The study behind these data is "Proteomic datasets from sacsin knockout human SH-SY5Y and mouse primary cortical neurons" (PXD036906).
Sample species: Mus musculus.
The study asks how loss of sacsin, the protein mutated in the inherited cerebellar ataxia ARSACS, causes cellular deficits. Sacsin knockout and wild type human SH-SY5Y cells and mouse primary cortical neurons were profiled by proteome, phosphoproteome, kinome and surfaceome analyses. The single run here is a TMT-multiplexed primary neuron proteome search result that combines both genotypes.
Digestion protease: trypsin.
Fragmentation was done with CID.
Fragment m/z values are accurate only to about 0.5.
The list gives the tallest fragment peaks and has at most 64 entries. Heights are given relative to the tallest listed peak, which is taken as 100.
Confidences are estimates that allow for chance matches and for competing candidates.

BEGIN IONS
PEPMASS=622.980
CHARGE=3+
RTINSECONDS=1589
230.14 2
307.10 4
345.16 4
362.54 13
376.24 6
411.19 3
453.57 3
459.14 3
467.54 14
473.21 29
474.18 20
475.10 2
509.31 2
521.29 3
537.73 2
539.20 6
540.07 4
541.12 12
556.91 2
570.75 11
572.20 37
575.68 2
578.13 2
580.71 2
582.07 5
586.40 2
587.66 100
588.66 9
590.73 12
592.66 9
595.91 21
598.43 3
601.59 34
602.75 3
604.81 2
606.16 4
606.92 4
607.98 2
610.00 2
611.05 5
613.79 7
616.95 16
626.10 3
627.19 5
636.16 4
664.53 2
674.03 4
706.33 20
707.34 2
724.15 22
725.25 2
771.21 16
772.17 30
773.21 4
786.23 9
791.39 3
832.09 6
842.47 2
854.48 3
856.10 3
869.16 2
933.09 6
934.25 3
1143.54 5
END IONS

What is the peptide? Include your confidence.
(tmt)-DNHQPIM(ox)C(cam)SYK(tmt)
P(correct): 99%

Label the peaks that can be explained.
376.24 is y1 +K(tmt); 539.20 is y2 +Y; 626.10 is y3 +S; 786.23 is y4 +C(cam); 1143.54 is y7 +PIM(ox); 572.20 is y7^2+; 636.16 is y8^2+ +Q; 345.16 is b1 +(tmt)-D; 459.14 is b2 +N; 595.91 is b3 +H; 724.15 is b4 +Q; 362.54 is b4^2+; 411.19 is b5^2+ +P; 541.12 is b7^2+ +IM(ox); 664.53 is b9^2+ +C(cam)S; 578.13 is b3-H2O; 706.33 is b4-H2O; 467.54 is b6^2+ or y5^2+; 616.95 is precursor-H2O^3+; 707.34 is b4-H2O M+1; 725.25 is b4 M+1